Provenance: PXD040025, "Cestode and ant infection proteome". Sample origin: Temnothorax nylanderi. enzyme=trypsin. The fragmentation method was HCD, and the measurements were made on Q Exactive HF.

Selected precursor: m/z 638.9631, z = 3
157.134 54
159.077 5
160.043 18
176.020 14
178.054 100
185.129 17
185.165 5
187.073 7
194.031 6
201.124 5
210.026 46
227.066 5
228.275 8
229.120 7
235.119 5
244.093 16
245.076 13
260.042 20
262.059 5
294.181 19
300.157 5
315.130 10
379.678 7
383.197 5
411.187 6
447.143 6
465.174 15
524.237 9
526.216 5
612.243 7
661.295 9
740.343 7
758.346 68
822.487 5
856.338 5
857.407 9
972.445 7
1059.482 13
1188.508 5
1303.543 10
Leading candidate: ALQDALDESDVPHDDFK
Match probability: 99%
Other contenders: none close
Modified residues: none
Elemental formula: C82H123N21O32
Calculated monoisotopic mass: 1913.8643 Da
Precursor mass error: +1.7 ppm
Share of listed intensity explained: 58%
Cleavages seen: 10 of 16
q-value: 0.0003
Observed mass: 1913.867 Da
Annotation: 294.181 (y2) | 524.237 (y4) | 661.295 (y5) | 758.346 (y6) | 379.678 (y6^2) | 857.407 (y7) | 972.445 (y8) | 1059.482 (y9) | 1188.508 (y10) | 1303.543 (y11) | 185.129 (b2) | 740.343 (y6-H2O) | 411.187 (b4-NH3) | 157.134 (a2) | 159.077 (int. DA-CO) | 187.073 (int. DA) | 201.124 (int. LD-CO) | 227.066 (int. DE-H2O) | 229.120 (int. LD) | 235.119 (int. PH) | 244.093 (int. QD) | 245.076 (int. DE) | 300.157 (int. DAL) | 315.130 (int. QDA) | 465.174 (int. PHDD) | 612.243 (int. PHDDF)